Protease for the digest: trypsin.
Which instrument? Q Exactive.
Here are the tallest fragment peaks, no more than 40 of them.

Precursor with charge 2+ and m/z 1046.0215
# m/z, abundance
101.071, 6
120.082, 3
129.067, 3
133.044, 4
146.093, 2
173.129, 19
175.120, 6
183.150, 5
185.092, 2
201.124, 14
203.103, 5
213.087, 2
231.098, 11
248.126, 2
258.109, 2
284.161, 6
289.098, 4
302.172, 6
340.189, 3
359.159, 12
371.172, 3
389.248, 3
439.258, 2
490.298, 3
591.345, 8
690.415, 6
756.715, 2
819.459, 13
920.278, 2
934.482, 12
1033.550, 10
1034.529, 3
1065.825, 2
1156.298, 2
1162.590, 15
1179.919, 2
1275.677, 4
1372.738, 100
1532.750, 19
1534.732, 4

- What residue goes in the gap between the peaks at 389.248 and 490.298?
  Gap 101.050: threonine (T), residue mass 101.048.

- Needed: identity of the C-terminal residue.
  Arginine [R].

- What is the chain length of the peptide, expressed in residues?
  Length: 18 residues.

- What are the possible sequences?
  TVTEQC(+57.02)PIEVDEVTTLTR
P(correct): 99%

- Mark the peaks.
  175.120	y1
389.248	y3
490.298	y4
591.345	y5
690.415	y6
819.459	y7
934.482	y8
1033.550	y9
1162.590	y10
1275.677	y11
1372.738	y12
1532.750	y13
201.124	b2
302.172	b3
284.161	b3-H2O
173.129	a2
185.092	int TT-H2O
203.103	int TT
213.087	int TE-H2O
231.098	int TE
258.109	int EQ
289.098	int QC(+57.02)
340.189	int PIE
359.159	int TEQ
371.172	int C(+57.02)PI
439.258	int PIEV
101.071	imm Q
133.044	imm C(cam)

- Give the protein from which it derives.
  Lipoprotein (HMPREF9195_01028, A0AA87NRL1, Treponema medium), residues 59 to 76.

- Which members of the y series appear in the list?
  y1, y3, y4, y5, y6, y7, y8, y9, y10, y11, y12 and y13.